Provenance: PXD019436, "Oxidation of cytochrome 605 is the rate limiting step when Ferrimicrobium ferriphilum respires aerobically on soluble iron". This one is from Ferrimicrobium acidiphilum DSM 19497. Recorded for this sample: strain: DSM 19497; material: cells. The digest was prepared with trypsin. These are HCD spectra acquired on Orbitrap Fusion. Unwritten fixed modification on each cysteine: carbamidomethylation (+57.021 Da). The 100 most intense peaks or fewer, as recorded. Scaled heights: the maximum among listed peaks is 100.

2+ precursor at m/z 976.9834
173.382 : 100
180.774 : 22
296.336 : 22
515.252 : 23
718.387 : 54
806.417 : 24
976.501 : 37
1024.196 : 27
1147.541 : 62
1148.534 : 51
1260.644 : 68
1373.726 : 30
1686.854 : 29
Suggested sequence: LSYESLINDAEPFLGER (prob. 0.90)
PTMs: none | Calculated mass: 1951.9527 Da | Share of listed intensity explained: 43% | Cleavages seen: 4 of 16 | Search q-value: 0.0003 | Species: Ferrimicrobium acidiphilum | Measured neutral mass: 1951.952 Da | Peptide ends: one end was not made by the enzyme | Order taken from the database: L1-S5, N8-E11, P12-R17
Marked peaks: 718.387 (y6), 1147.541 (y10), 1260.644 (y11), 1373.726 (y12), 806.417 (b7)